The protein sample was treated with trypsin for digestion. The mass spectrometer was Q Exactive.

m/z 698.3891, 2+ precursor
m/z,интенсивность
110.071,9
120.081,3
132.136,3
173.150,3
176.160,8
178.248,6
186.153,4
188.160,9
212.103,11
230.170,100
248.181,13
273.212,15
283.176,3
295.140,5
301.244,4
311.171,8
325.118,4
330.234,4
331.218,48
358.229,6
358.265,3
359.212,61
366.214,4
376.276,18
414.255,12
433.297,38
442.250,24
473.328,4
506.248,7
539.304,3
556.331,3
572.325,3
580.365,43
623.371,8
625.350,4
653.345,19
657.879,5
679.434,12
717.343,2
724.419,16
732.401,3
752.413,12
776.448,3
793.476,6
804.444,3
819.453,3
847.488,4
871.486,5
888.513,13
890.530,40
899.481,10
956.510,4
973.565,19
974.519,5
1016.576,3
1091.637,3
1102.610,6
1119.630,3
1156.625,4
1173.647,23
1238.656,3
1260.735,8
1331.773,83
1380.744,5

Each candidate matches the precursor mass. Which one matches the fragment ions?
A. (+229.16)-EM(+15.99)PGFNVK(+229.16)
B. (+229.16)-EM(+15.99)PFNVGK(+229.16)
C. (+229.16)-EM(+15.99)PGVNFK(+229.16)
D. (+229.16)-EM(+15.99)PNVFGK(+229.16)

(D)
Ion matches (b and y): 5 for A, 6 for B, 5 for C and 9 for D.

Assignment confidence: 0.99
Peak labels: {"230.170": "intact tag", "359.212": "b1", "331.218": "a1", "580.365": "y3", "890.530": "y6", "433.297": "y2", "442.250": "b2-CH4SO", "973.565": "y7-CH4SO", "653.345": "b4-CH4SO", "376.276": "y1", "679.434": "y4", "752.413": "b5-CH4SO", "899.481": "b6-CH4SO", "311.171": "int PNV", "506.248": "b2", "793.476": "y5", "956.510": "b7-CH4SO", "120.081": "imm. F", "358.265": "y1-H2O", "776.448": "y5-NH3", "539.304": "b3-CH4SO", "717.343": "b4"}